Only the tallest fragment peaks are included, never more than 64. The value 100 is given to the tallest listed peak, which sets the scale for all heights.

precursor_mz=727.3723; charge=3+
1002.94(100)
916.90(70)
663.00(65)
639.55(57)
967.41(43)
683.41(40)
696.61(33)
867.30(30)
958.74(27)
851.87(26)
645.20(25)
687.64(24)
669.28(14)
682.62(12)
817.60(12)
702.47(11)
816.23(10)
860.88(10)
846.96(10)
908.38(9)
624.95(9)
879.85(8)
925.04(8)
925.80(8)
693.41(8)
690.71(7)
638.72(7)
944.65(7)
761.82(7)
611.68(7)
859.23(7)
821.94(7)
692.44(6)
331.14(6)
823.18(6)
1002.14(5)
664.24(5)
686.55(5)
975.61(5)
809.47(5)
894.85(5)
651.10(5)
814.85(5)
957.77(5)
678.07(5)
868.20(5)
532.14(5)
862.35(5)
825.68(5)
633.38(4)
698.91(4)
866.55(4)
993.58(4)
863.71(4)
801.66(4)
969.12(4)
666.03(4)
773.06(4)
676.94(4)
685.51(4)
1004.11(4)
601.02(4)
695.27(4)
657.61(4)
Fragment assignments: {"532.14": "b5", "645.20": "b19+++", "702.47": "b21+++", "817.60": "b16++", "860.88": "y18++", "862.35": "b9", "867.30": "b17++", "916.90": "b18++", "925.04": "y19-H2O++", "967.41": "b19++", "1002.94": "b20++"}
Candidates, best first:
1) DPTFASSGVKRGEGLMVVTATG | 0.90
Monoisotopic mass: 2179.0943 Da; Error: +0.3 ppm; Matched intensity: 37%; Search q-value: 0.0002; Protein's organism: Schizosaccharomyces pombe; Residues whose order the peaks leave open: D1-F4, S6-V9, K10-M16

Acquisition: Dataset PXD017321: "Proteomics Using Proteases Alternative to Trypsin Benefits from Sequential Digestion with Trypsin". The material is from Schizosaccharomyces pombe OY26. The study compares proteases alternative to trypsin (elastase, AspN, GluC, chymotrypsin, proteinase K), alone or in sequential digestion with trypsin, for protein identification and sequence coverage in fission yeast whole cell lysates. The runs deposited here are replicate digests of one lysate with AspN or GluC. Conditions of this sample: strain: oy26; material: whole cell lysate; extract: in-gel digest with AspN. Digested with Asp-N. Recorded with CID fragmentation (instrument: LTQ Orbitrap Elite). Expect fragment mass errors of up to 0.5 m/z.